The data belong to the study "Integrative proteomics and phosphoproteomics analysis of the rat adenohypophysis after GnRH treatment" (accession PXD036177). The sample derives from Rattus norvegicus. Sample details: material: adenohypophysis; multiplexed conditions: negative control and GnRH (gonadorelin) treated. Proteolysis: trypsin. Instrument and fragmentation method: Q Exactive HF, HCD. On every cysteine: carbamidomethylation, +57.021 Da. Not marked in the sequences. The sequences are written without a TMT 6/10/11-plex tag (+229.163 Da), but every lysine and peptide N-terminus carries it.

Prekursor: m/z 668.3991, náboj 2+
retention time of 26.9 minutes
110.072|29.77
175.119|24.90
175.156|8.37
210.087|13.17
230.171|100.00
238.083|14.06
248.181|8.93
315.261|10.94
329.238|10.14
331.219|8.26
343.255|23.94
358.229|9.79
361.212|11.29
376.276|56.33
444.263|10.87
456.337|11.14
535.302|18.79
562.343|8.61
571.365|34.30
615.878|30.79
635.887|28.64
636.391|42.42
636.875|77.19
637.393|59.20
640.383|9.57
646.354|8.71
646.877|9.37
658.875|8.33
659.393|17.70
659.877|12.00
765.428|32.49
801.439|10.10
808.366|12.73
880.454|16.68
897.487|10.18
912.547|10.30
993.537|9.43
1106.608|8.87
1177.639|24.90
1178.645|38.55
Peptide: ILN(+0.98)SQSSK
Reliability: 0.98
Mods: deamidation on N3 | Chemical formula: C52[13C]8H104N12[15N]2O19 | Error: +1.9 ppm | Share of listed intensity explained: 38% | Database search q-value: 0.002 | Measured neutral mass: 1334.784 Da | Order not shown by the fragments: S4-S7
Assignments: 230.171 intact tag | 376.276 y1 | 571.365 b3 | 765.428 y5 | 343.255 b1 | 659.393 precursor-H2O²⁺ | 880.454 y6 | 659.877 precursor-NH3²⁺ | 456.337 b2 | 315.261 a1 | 640.383 b4-H2O | 993.537 y7